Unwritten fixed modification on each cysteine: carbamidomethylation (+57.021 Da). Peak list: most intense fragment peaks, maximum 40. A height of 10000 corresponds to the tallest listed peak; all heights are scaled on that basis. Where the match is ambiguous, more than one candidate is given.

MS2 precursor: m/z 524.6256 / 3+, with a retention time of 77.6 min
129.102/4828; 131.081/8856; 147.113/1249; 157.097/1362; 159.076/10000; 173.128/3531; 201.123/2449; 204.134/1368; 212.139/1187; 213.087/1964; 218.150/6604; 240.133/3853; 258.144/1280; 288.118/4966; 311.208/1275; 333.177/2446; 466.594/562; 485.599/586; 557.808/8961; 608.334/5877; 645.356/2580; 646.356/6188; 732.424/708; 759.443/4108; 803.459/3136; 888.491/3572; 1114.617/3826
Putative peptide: VGTVTPDVATAVKN[+0.9840]AK
Confidence: 98%
Cleavages seen: 9 of 15; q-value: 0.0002; Protein match: Large ribosomal subunit protein uL1 (rplA, Q88QP4); Species: Pseudomonas putida; Precursor neutral mass: 1570.855 Da
Fragment ions:
y1: 147.113
y2: 218.150
y3: 333.177
y7: 732.424
y8: 803.459
y11: 1114.617
y11 2+: 557.808
y12 2+: 608.334
b2: 157.097
b3: 258.144
y2-NH3: 201.123
b3-H2O: 240.133
a2: 129.102
internal GT-CO: 131.081
internal GT: 159.076
internal PD: 213.087

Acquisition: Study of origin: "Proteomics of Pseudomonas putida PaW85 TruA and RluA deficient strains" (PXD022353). Organism: Pseudomonas putida KT2440. Recorded for this sample: strain: PaW85 (KT2440 isogenic); material: whole cells; genotype: truA deletion; medium: M9 glucose + casamino acids; time: mid-log phase. The protein sample was treated with trypsin for digestion. The data come from LTQ Orbitrap XL.